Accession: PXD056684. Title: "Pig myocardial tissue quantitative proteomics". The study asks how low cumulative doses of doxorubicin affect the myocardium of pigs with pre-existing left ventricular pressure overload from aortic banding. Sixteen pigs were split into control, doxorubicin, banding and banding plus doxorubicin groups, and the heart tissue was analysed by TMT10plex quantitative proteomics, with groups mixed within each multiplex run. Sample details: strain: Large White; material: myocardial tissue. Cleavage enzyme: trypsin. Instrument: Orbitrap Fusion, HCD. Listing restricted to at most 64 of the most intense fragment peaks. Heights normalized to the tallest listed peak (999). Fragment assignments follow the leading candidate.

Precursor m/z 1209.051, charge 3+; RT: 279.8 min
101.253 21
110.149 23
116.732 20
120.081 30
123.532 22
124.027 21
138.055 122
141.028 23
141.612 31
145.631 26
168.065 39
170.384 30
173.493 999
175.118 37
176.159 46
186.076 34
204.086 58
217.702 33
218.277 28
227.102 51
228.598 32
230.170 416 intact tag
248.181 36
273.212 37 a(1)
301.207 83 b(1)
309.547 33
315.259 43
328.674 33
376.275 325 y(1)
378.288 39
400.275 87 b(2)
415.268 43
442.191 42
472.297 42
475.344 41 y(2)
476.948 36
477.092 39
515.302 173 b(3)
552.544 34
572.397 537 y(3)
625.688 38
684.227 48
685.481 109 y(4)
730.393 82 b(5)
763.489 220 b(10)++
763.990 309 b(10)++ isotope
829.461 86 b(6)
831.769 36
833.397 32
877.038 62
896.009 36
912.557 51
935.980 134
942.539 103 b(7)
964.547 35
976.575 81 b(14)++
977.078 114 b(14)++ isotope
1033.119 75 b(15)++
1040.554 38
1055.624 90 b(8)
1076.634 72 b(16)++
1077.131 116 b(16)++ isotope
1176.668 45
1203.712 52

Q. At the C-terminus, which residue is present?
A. K = lysine.

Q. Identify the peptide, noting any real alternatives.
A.
  [TMT6plex]-AVDQSVLLLK[TMT6plex]PEAELSPTTVYNLLPVK[TMT6plex]: 99%

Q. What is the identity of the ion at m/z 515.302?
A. Peak at m/z 515.302, assigned b(3): the first 3 residues (AVD), charge 1+.

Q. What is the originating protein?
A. Alpha-2-macroglobulin (A2M, A0A8D1JCS4), residues 647 to 673 (not unique: other genes encoding it, 11).

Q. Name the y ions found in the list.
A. y1, y2, y3 and y4.

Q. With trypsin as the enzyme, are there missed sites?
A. None.